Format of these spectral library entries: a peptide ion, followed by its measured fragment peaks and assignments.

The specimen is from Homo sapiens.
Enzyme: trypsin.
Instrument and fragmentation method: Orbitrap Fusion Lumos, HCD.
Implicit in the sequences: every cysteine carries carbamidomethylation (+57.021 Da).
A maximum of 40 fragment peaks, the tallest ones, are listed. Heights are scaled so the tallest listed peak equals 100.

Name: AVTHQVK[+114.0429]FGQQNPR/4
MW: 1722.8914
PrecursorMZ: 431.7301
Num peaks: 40
141.102 19
143.117 100 a2
147.112 12
171.112 23 b2
175.119 36 y1
176.584 15
178.215 77
200.140 14
226.119 14
232.113 11
239.113 46 int. TH
245.154 13
271.139 12
272.172 73 y2
275.207 14
343.017 31
344.976 23
360.027 14
361.027 97
367.174 29 int. THQ
386.216 44 y3
416.036 13
466.242 36 int. VTHQ
474.915 12
483.265 15
512.297 12
512.770 12
514.274 50 y4
537.289 12
592.818 14
604.329 20
625.311 14
636.345 14 b6
642.331 13 y5
682.328 31 y6-NH3
699.353 69 y6
703.392 14
708.380 15
829.389 24 y7-NH3
846.423 30 y7
ID confidence: secure, 99%

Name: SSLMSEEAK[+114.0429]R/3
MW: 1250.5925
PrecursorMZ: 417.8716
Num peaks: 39
120.055 8
120.080 20
126.691 8
129.066 26
129.102 45
130.086 12
136.076 27
147.076 46 a2
158.387 13
166.423 11
169.133 41
173.128 22
175.071 28 b2
175.119 50 y1
178.210 96
178.229 42
182.945 12
189.086 23 int. SE-CO
197.126 14
217.082 20 int. SE
217.137 35
219.080 16 int. MS
253.532 11
270.145 29 b3-H2O
271.145 14
288.157 14 b3
346.969 13
356.473 13
360.236 17
488.294 43 y3
560.315 19
572.355 16
617.337 54 y4
729.355 13 y5-NH3
746.379 34 y5
776.393 26
792.493 14
833.414 100 y6
964.443 26 y7
ID confidence: secure, 99%

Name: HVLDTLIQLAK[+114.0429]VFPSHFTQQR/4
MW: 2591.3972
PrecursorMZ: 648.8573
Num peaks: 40
178.210 27
178.230 11
209.139 16 a2
237.134 17 b2
242.148 12 int. IQ
396.734 12 b7(2+)
408.709 10 y6(2+)
465.245 8 b4
500.752 27 y8(2+)
520.607 7 y12(3+)
532.285 15 y4
548.288 14 b5-H2O
566.294 26 b5
574.286 22 y9(2+)
595.318 13
620.597 8
623.821 15 y10(2+)
651.365 12
661.368 24 b6-H2O
679.372 100 b6
736.400 21
744.889 29 y11(2+)
780.408 42 y12(2+)
783.380 22
792.457 30 b7
800.924 17
816.411 8 y6
836.948 30 y13(2+)
850.458 9
869.481 10
891.964 8 y14-H2O(2+)
892.467 32 y14-NH3(2+)
896.462 28
900.976 15 y14(2+)
901.479 23 y14(2+) isotope
920.519 28 b8
957.519 9
1000.493 67 y8
1147.564 36 y9
1246.628 19 y10
ID confidence: secure, 99%